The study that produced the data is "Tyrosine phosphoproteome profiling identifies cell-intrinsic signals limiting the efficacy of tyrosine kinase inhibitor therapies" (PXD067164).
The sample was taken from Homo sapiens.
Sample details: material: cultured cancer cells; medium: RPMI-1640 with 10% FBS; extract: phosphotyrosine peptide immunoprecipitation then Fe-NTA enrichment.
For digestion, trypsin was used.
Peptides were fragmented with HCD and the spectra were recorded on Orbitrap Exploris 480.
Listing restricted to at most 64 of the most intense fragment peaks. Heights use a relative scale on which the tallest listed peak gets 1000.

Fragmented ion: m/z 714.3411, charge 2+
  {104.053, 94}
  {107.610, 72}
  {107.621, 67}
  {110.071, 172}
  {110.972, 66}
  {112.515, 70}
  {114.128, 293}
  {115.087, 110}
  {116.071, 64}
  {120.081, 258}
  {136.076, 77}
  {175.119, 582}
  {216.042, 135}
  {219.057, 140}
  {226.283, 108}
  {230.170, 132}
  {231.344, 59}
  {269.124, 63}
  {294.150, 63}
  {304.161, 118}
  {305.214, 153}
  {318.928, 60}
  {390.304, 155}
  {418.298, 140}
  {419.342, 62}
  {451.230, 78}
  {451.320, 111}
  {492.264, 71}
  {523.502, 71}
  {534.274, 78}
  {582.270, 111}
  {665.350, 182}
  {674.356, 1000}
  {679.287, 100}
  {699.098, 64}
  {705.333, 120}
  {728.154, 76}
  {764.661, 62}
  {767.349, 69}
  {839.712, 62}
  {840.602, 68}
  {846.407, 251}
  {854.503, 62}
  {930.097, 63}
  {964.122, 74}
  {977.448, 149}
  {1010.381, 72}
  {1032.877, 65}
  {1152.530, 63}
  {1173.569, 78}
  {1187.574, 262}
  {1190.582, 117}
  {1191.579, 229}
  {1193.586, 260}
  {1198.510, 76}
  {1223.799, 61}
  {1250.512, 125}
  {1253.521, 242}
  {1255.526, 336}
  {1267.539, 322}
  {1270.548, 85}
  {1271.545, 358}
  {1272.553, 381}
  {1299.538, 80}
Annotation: y1 +R at 175.119 | y2 +E at 304.161 | y3 +F at 451.230 | y4 +M at 582.270 | y6 +AN at 767.349 | y7 +Y(ph) at 1010.381 | b1 +(tmtpro)-L at 418.298 | b4 +Y(ph)AN at 846.407 | b5 +M at 977.448 | y5-NH3 at 679.287 | a1 at 390.304 | precursor-H3PO4²⁺ at 665.350 | precursor-H2O²⁺ at 705.333 | immonium M at 104.053 | immonium F at 120.081 | immonium Y at 136.076 | immonium Y(ph) at 216.042 | whole tag at 305.214
Best match: (tmtpro)-LY(ph)ANMFER, probability 99%
Mods: a TMTpro tag on the N-terminus and phosphorylation on Y2
Calculated mass: 1426.6641 Da
Explained intensity: 30%
Backbone bonds with an ion: 6 of 7
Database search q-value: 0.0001
Protein match: Peptidyl-prolyl cis-trans isomerase FKBP4 (FKBP4, Q02790)
Location: 410-417
Neutral mass: 1426.668 Da